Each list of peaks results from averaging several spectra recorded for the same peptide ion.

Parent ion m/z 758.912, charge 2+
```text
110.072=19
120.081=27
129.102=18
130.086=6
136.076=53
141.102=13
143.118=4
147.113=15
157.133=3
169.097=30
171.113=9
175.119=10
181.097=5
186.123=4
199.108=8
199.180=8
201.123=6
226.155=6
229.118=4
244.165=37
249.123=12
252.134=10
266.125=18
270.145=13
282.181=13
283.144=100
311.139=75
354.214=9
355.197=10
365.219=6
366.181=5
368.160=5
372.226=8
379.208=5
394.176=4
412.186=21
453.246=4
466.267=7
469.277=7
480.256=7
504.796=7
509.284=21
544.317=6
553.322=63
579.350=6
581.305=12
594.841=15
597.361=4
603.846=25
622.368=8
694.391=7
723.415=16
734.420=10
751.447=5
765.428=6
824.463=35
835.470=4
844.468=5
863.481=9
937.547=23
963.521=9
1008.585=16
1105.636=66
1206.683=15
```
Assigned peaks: y1 +K = 147.11, y2 +P = 244.17, y3 +Q = 372.23, y4 +H = 509.28, y5 +I = 622.37, y6 +T = 723.42, y7 +T = 824.46, y8 +L = 937.55, y8++ = 469.28, y9 +A = 1008.59, y9++ = 504.80, y10 +P = 1105.64, y10++ = 553.32, y11 +T = 1206.68, y11++ = 603.85, b2 +YF = 311.14, b3 +T = 412.19, y1-H2O = 129.10, y1-NH3 = 130.09, y2-H2O = 226.16, y3-H2O = 354.21, y3-NH3 = 355.20, y10-H2O++ = 544.32, y11-H2O++ = 594.84, b3-H2O = 394.18, a2 = 283.14, internal PA-CO = 141.10, internal PA = 169.10, internal TP-CO = 171.11, internal TP-H2O = 181.10, internal TP = 199.11, internal FT = 249.12, internal TPA-H2O = 252.13, internal HQ = 266.13, internal TPA = 270.15, internal PAL = 282.18, internal IHQ = 379.21, internal TTIH = 453.25, internal TIHQ = 480.26, internal PALTTI = 597.36, Imm-H = 110.07, Imm-F = 120.08, Imm-Y = 136.08
Ranked matches:
* YFTPALTTIHQPK, probability 0.99
Elemental formula: C72H109N17O19
Calculated mass: 1515.8086 Da
Intensity explained: 87%
Cleavages seen: 11 of 12
Stretches of unproven order: Y1-F2

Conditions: organism=Escherichia coli. The experiment used HCD for fragmentation.